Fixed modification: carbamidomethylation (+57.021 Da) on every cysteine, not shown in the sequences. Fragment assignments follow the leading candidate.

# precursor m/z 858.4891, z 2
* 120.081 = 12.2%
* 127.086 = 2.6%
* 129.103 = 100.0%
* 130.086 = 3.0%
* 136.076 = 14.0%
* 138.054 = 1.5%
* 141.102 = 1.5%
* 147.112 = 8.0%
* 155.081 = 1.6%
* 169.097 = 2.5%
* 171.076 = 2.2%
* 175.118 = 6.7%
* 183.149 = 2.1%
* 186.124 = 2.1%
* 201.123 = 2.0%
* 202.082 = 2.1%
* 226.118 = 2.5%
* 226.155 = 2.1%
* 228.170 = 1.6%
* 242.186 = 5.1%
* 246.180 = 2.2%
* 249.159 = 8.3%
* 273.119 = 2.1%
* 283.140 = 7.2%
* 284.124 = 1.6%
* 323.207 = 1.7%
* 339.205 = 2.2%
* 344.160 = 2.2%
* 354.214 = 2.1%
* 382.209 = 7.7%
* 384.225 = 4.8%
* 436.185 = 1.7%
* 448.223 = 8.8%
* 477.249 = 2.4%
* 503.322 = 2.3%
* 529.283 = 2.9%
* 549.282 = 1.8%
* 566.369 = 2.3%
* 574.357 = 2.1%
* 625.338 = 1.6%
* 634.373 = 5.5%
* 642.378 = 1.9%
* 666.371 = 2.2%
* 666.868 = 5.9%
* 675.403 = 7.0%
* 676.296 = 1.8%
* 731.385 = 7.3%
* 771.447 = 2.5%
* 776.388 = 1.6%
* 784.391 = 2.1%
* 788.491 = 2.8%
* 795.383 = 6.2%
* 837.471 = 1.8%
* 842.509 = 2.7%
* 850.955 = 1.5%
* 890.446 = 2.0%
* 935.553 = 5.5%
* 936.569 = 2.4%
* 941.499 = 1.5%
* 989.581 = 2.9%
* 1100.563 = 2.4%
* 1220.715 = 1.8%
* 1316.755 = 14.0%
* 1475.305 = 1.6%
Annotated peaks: 147.112 is y1+ +K, 246.180 is y2+ +V, 503.322 is y5+ +TGV, 574.357 is y6+ +A, 675.403 is y7+ +T, 788.491 is y8+ +I, 935.553 is y9+ +F, 1316.755 is y13+, 129.103 is y1-H2O+, 130.086 is y1-NH3+, 228.170 is y2-H2O+, 771.447 is y8-NH3+, 382.209 is b3-H2O+, 283.140 is int. PAN, 120.081 is imm. F
Sequences that fit:
  (+43.01)-DIKPANVFITATGVVK, secure, 99%
Bonds covered: 8 of 15
Observed mass: 1714.964 Da
Residues whose order the peaks leave open: D1-K3, P4-V7, T12-V14

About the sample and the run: organism=Homo sapiens. The sample: material: lung tissue; clinical group: lung squamous cell carcinoma tumor; method: label-free LC-MS/MS, Q Exactive, basic reversed-phase fractionation; fraction: bRPLC fraction 08. The peptides come from proteins digested with trypsin. Tandem mass spectra were obtained by HCD.